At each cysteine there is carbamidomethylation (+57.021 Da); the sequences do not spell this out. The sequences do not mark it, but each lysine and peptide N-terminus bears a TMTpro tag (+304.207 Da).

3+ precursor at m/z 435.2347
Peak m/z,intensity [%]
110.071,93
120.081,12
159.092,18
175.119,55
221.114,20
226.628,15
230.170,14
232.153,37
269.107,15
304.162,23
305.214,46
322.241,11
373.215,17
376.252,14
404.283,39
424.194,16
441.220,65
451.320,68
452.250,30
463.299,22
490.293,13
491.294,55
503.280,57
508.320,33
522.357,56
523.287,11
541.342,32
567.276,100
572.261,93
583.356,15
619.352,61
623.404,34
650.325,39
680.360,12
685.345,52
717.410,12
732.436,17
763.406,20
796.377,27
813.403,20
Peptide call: WQLMHER
Posterior probability: 0.99
Mods: only the fixed ones; Chemical formula: C52[13C]7H91N15[15N]2O14S; Precursor mass error: -0.4 ppm; Intensity explained: 50%; Bonds covered: 6 of 6; Order taken from the database: none
Peak labels: 110.071 = imm(H), 159.092 = imm(W), 175.119 = y1+, 221.114 = y3++, 269.107 = internal MH, 304.162 = y2+, 305.214 = tag ion, 424.194 = y3-NH3+, 441.220 = y3+, 463.299 = a1+, 491.294 = b1+, 572.261 = y4+, 619.352 = b2+, 685.345 = y5+, 732.436 = b3+, 796.377 = y6-NH3+, 813.403 = y6+

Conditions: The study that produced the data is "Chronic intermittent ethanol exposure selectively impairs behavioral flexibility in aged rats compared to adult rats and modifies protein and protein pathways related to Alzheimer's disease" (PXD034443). This sample is of Rattus norvegicus origin. Recorded for this sample: material: hippocampus; time: young adult (8 weeks old at start); tmt mix: ethanol gavage and water gavage rats; fraction: 8. The proteins had been digested by trypsin. Acquisition instrument: Q Exactive HF.